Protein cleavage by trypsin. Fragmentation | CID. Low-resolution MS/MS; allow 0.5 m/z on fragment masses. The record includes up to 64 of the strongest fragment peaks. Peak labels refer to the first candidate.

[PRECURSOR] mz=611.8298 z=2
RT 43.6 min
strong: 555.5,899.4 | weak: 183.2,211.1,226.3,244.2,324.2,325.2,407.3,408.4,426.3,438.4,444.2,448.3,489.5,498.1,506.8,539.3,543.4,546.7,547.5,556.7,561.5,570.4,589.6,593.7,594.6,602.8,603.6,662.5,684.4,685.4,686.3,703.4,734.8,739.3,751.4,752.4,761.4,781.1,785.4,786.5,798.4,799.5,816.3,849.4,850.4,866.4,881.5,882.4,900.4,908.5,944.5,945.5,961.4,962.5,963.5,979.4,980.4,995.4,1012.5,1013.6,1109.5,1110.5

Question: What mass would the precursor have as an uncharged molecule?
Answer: (m/z − 1.00728) × 2 = 1221.645 Da.

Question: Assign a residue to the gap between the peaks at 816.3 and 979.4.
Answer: gap=163.1; residue=tyrosine (Y); residue mass=163.1

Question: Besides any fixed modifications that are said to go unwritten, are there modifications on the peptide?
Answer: No modification to report.

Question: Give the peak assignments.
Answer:
y2: 244.2
y3: 407.3
y5: 684.4
y6: 785.4
y7: 899.4
y8: 1012.5
y8^2+: 506.8
y9: 1109.5
y9^2+: 555.5
b2: 211.1
b3: 324.2
b4: 438.4
b5: 539.3
b7: 816.3
b8: 979.4
y2-H2O: 226.3
y7-H2O: 881.5
b7-NH3: 799.5
b8-H2O: 961.4
b8-NH3: 962.5
precursor-H2O^2+: 602.8
precursor-NH3^2+: 603.6
y3 13C: 408.4
y5 13C: 685.4
y6 13C: 786.5
y7 13C: 900.4
b8-NH3 13C: 963.5
b8 13C: 980.4
y8 13C: 1013.6
y9 13C: 1110.5

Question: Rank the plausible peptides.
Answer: LPINTNYYPK (confidence 0.99)

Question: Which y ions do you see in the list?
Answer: y2, y3, y5, y6, y7, y8 and y9.

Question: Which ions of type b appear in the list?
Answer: b2, b3, b4, b5, b7 and b8.

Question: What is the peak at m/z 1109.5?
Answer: The peak at m/z 1109.5 comes from y9, that is, the last 9 residues (PINTNYYPK), charge 1+.

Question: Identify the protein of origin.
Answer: Uncharacterized protein (A0A8W8HMN8), residues 74 to 83 (other genes whose proteins hold it: 1).